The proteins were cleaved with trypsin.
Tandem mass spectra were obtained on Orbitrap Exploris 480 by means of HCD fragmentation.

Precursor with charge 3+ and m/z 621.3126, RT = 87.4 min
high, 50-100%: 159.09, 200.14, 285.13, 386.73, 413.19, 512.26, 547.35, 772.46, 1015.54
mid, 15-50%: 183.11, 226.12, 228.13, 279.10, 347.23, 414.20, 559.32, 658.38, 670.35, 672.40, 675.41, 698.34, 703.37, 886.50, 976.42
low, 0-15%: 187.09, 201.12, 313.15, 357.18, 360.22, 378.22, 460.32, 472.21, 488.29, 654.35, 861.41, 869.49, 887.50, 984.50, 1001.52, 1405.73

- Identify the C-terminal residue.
  Lysine, K.

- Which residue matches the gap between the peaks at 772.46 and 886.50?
  The gap is 114.04, which matches asparagine (N), residue mass 114.04.

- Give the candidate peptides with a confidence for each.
  FHQVWYDNPQSISLK
Conf.: 99%

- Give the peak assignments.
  [(347.23, "y3"), (460.32, "y4"), (547.35, "y5"), (675.41, "y6"), (772.46, "y7"), (386.73, "y7^2+"), (886.50, "y8"), (1001.52, "y9"), (285.13, "b2"), (413.19, "b3"), (512.26, "b4"), (698.34, "b5"), (861.41, "b6"), (976.42, "b7"), (658.38, "y6-NH3"), (378.22, "y7-NH3^2+"), (984.50, "y9-NH3"), (670.35, "a5"), (183.11, "int(SI-H2O)"), (201.12, "int(SI)"), (226.12, "int(PQ)"), (279.10, "int(YD)"), (313.15, "int(PQS)"), (159.09, "imm W")]
Probable second peptide in the scan: NIEDVIAQGVGK (2+), giving b2 228.13, b3 357.18, y4 360.22, b4 472.21, y6 559.32, y7 672.40, y10 1015.54